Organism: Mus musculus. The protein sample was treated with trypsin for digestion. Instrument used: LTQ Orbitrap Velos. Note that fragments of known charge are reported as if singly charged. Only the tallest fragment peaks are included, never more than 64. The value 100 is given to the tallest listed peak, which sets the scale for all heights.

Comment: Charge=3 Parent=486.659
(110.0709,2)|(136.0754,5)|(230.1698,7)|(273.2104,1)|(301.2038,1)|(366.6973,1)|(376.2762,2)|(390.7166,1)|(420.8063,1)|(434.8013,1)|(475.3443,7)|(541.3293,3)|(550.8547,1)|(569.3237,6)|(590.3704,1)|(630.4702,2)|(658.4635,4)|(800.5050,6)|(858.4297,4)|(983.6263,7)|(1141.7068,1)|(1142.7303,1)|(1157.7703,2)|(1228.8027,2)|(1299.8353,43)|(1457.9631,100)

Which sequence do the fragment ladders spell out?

The precursor at m/z 486.659 with charge 3+ has a neutral mass of 1456.955 Da.

Series: y; read from: C-terminus; start: water plus a proton (19.018):
y1 376.2762: +357.2584 = K(+229.16)
y2 475.3443: +99.0681 = V
y3 590.3704: +115.0261 = D
y5 800.5050: +210.1346 = tentatively L/I + P, order unknown
y6 1157.7703: +357.2653 = K(+229.16)
From: last y ion; to: whole peptide (MH+); difference: 300.19 = A with the terminal +229.16

b series read N-terminus first; origin at a proton (1.007):
b1 301.2038: +300.1965 = A with the terminal +229.16
b2 658.4635: +357.2597 = K(+229.16)
b? 983.6263: +325.1628 = a gap that this step does not resolve
From: last b ion; to: whole peptide (MH+ - H2O); difference: 456.33 = tentatively K(+229.16) + V, order unknown

Together the steps give (tmt)-AK(tmt)<gap 210.1346>DVK(tmt), with each open stretch written as its mass.

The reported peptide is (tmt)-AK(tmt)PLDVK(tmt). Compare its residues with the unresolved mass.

Gap 210.1346 -> PL (210.137)
The whole peptide comes to 1456.959 Da, against 1456.955 measured.

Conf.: 99%
Explained peaks: y(1) = 376.28, y(2) = 475.34, y(3) = 590.37, y(5) = 800.51, y(6) = 1157.77, b(1) = 301.20, b(2) = 658.46, b(4)^2 = 434.80, b(5) = 983.63, a(1) = 273.21, a(2) = 630.47, prec = 1457.96, tag ion = 230.17